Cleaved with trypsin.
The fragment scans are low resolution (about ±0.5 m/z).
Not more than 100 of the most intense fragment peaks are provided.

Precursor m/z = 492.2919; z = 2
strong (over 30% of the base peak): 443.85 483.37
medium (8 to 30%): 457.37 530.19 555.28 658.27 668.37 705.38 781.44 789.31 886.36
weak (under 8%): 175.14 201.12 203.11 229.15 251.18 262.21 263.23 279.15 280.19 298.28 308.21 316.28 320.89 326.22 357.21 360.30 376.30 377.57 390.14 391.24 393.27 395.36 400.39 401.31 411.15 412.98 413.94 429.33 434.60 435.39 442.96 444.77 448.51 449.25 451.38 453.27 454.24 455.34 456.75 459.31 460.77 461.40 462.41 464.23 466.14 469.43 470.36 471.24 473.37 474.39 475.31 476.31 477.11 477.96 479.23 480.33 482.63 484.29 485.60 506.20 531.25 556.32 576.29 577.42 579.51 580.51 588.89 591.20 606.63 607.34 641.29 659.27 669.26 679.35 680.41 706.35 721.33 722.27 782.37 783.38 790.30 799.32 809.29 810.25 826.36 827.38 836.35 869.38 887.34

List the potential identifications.
TTILPPVDK
Conf.: 0.95

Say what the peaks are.
262.21	y2
555.28	y5
668.37	y6
781.44	y7
391.24	y7²⁺
203.11	b2
316.28	b3
429.33	b4
705.38	b7-NH3
175.14	a2
483.37	p-H2O²⁺
556.32	y5 13C
669.26	y6 13C
706.35	b7-NH3 13C
782.37	y7 13C

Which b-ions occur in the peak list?
b2, b3 and b4.

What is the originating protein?
alanine transaminase (CGI_10016485, K1QAF3), residues 464 to 472 (shared; other genes: 1).

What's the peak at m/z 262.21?
m/z 262.21, ion y2, the last 2 residues (DK), charge 1+.